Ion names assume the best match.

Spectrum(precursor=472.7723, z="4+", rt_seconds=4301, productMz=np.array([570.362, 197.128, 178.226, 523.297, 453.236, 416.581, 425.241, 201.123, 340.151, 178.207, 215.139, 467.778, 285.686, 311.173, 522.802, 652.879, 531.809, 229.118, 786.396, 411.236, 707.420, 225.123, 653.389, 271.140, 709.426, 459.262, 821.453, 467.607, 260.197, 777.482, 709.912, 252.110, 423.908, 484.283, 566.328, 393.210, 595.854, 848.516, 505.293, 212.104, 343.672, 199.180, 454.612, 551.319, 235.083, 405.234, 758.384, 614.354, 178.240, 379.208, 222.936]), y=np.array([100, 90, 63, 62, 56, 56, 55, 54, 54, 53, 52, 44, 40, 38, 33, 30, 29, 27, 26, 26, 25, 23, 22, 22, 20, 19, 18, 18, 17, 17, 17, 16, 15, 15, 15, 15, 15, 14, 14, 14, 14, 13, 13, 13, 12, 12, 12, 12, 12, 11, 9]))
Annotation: 260.197 y2 +IK, 570.362 y5 +PNV, 285.686 y5++, 707.420 y6 +H, 821.453 y7 +N, 411.236 y7++, 467.778 y8++ +L, 531.809 y9++ +Q, 652.879 y10++ +K(gg), 709.426 y11++ +L, 459.262 y8-NH3++, 523.297 y9-NH3++, 225.123 b2-H2O, 340.151 b3-H2O, 453.236 b4-H2O, 566.328 b5-H2O, 215.139 a2, 201.123 internal ID-CO, 212.104 internal PN, 229.118 internal ID, 252.110 internal NH, 311.173 internal PNV
Best hit: EIDLLK(gg)QLNHPNVIK - confident, 99%
Modified residues: a diglycine remnant of ubiquitin on K6; Calculated monoisotopic mass: 1887.0578 Da; Precursor mass error: +1.2 ppm; Matched intensity: 53%; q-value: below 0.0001; Source protein: Serine/threonine-protein kinase Nek7 (NEK7, Q8TDX7); Measured neutral mass: 1887.060 Da

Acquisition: The sample material stems from Homo sapiens. The proteins had been digested by trypsin. Precursors were fragmented using HCD; instrument: Orbitrap Fusion Lumos.